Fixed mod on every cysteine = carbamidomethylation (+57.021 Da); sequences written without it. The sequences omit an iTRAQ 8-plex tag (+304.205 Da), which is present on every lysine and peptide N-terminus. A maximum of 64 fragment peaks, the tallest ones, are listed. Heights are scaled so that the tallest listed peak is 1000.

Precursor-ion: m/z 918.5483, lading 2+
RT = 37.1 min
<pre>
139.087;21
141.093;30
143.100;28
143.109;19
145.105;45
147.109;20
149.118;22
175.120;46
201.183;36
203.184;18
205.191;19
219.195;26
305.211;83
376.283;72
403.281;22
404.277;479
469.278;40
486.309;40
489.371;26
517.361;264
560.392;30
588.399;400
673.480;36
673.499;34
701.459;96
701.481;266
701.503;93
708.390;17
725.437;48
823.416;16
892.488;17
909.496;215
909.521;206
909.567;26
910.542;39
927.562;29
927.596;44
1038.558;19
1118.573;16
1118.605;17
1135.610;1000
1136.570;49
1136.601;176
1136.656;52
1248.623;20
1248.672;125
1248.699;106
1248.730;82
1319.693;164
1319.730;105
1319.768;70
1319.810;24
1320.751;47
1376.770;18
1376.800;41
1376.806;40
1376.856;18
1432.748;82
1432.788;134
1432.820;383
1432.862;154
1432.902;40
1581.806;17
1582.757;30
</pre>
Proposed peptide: VLALPEPSPAAPTLR
Conf.: 0.99
Not ruled out: nothing close
PTMs: only the fixed ones | Formula: C77[13C]7H142N21[15N]O23 | Calculated mass: 1835.0823 Da | Error: -0.2 ppm | Share of listed intensity explained: 62% | Cleavages seen: 9 of 14 | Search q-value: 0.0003 | Source protein: Plectin (PYGM, A0ABI7VTX6) | Protein positions: 1436-1450 | Protein's organism: Felis catus | Neutral mass: 1835.082 Da
Interpreted peaks: y1 (175.120); intact tag (305.211); a1 (376.283); b1 (404.277); y4-17 (469.278); y4 (486.309); a2 (489.371); b2 (517.361); b3 (588.399); b4 (701.481); y14-17^2 (708.390); y7 (725.437); y9-17 (892.488); y9 (909.521); b6-18 (909.567); b6 (927.596); y10 (1038.558); y11-17 (1118.573); y11 (1135.610); y12 (1248.699); y13 (1319.730); y14 (1432.820)

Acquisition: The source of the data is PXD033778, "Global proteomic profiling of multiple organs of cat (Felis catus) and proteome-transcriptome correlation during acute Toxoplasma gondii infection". In terms of species, the sample is from Felis catus. Cats were orally infected with Toxoplasma gondii PRU cysts or given PBS, and six organs were harvested on day 7 post-infection. iTRAQ 8-plex proteomics compared infected and control cats in each organ. Conditions of this sample: time: 7 days post-infection. Peptides were produced with trypsin as the protease. Spectra from TripleTOF 5600.